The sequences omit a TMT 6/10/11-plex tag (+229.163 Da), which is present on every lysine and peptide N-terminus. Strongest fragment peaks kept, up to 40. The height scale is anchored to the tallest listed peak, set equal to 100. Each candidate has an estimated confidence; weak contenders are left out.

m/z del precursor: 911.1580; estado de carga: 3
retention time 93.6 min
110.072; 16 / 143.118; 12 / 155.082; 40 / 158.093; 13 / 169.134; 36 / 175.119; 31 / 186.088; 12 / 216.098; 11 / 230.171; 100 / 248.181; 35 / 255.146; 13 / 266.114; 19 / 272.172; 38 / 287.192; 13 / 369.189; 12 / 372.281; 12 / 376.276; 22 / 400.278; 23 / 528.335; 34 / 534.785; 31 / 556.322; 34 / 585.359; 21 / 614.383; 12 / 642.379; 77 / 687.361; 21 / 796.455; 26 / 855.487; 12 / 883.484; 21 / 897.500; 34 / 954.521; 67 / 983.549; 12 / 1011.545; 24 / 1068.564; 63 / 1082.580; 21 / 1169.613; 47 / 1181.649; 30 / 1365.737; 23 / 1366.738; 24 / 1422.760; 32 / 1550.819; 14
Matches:
* GIQGGPGSQGIQGPVSQGPLMGLNPR (confident, 99%)
PTMs: only the fixed ones
Calculated mass: 2730.4438 Da
Error: +3.1 ppm
Share of listed intensity explained: 85%
Bonds covered: 20 of 25
From protein: pre-mRNA 3' end processing protein WDR33 (WDR33, Q9C0J8)
Taxon: Homo sapiens
Cleavage: one end was not made by the enzyme
Order not fixed by the main ion series: P6-G7, P14-V15, P19-L20, G22-N24
Peak annotations:
internal GP	155.082
y1-NH3	158.093
y1	175.119
internal QG	186.088
internal SQ	216.098
cleaved tag	230.171
y2-NH3	255.146
y2	272.172
b1	287.192
y3-NH3	369.189
a2	372.281
b2	400.278
b3	528.335
y5	556.322
b4	585.359
a5	614.383
b5	642.379
y6	687.361
b7	796.455
a8	855.487
b8	883.484
y8	897.500
y9	954.521
a9	983.549
b9	1011.545
b10	1068.564
y10	1082.580
y11	1169.613
b11	1181.649
y13	1365.737
b13	1366.738
y14	1422.760
y15	1550.819

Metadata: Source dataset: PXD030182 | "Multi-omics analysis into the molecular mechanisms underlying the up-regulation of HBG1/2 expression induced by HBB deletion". This one is from Homo sapiens. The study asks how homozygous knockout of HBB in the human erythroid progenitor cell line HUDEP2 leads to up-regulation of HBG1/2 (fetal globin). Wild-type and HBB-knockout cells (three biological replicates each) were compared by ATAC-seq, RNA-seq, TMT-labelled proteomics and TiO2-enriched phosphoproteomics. The sample: strain: HUDEP2; material: cells; mixed conditions: wild type and HBB knockout. For digestion, trypsin was used. Mass spectrometer: LTQ Orbitrap. Fragmentation method: HCD.